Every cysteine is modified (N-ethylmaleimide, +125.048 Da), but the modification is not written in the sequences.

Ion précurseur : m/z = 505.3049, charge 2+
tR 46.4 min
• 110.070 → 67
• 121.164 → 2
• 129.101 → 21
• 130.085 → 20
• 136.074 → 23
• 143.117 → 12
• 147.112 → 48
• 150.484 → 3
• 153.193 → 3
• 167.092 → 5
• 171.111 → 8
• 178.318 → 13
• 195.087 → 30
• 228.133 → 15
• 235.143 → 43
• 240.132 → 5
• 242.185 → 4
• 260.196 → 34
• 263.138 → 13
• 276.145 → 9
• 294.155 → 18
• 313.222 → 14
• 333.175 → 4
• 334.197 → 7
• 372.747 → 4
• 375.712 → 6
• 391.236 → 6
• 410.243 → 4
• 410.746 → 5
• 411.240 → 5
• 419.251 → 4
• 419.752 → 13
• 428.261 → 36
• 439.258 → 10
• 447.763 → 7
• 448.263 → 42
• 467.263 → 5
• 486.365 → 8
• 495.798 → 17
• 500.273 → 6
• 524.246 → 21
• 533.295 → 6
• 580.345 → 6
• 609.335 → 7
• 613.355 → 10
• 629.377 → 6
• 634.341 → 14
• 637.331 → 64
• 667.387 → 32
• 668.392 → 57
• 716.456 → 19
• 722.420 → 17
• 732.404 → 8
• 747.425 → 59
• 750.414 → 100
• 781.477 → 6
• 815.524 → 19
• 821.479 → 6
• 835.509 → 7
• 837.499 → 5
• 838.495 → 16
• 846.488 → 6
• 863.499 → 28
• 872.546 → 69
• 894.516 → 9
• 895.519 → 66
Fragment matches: 110.070: immonium H | 129.101: y1-H2O | 130.085: y1-NH3 | 147.112: y1 | 167.092: a2 | 195.087: b2 | 242.185: y2-H2O | 260.196: y2 | 276.145: b3-H2O | 294.155: b3 | 375.712: b7^2 | 428.261: y8-NH3^2 | 486.365: y4 | 524.246: b5 | 609.335: a6 | 637.331: b6 | 716.456: y6 | 722.420: a7 | 732.404: b7-H2O | 750.414: b7 | 815.524: y7 | 835.509: a8 | 863.499: b8 | 872.546: y8
Call: HGVTELLIK
Posterior probability: 99%
Competing matches: none
PTMs: none
Formula: C46H80N12O13
Calculated monoisotopic mass: 1008.5968 Da
Intensity explained: 53%
Bond coverage: 7 of 8
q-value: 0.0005
Measured neutral mass: 1008.595 Da
Likely interfering peptide: YVLTSLGEK (2+), giving 263.138: b2 | 333.175: y3 | 533.295: y5 | 634.341: y6 | 747.425: y7 | 846.488: y8

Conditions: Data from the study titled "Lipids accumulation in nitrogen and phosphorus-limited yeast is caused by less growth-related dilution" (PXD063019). The study's record names Yarrowia lipolytica and Rhodotorula toruloides. Sample conditions: strain: IFO0880; material: cells; method: label-free data-dependent acquisition, Orbitrap Fusion Lumos. The protease here was trypsin. Fragmentation | HCD.